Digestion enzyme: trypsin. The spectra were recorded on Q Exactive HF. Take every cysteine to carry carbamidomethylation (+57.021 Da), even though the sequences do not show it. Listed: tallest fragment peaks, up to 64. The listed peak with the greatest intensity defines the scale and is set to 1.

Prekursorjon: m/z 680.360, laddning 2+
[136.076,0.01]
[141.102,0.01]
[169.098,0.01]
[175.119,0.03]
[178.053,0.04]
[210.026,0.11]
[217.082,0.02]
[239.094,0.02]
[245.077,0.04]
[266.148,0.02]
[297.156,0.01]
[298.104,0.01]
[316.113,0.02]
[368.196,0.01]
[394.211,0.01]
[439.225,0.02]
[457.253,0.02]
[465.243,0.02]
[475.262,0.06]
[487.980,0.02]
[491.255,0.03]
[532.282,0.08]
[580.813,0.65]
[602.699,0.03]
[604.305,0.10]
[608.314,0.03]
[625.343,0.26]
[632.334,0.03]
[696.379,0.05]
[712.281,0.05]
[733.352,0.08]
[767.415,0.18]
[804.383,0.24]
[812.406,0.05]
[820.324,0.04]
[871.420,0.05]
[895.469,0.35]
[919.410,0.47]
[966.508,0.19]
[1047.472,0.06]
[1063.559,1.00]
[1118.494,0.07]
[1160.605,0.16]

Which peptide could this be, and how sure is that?
1. GAAPPAGAAAPAGPQR	high, 99%

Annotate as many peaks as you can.
141.102,internal AP-CO
169.098,internal AP
175.119,y(1)
266.148,internal APP
297.156,b(4)
394.211,b(5)
457.253,y(4)
465.243,b(6)
532.282,y(12)^2
580.813,y(13)^2
608.314,y(6)-NH3
625.343,y(6)
696.379,y(7)
767.415,y(8)
895.469,y(10)
966.508,y(11)
1063.559,y(12)
1160.605,y(13)

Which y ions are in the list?
y1, y4, y6, y7, y8, y10, y11, y12 and y13.

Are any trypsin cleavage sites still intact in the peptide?
No.

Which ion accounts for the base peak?
m/z 1063.559 represents y(12), namely the last 12 residues (PAGAAAPAGPQR), charge 1+.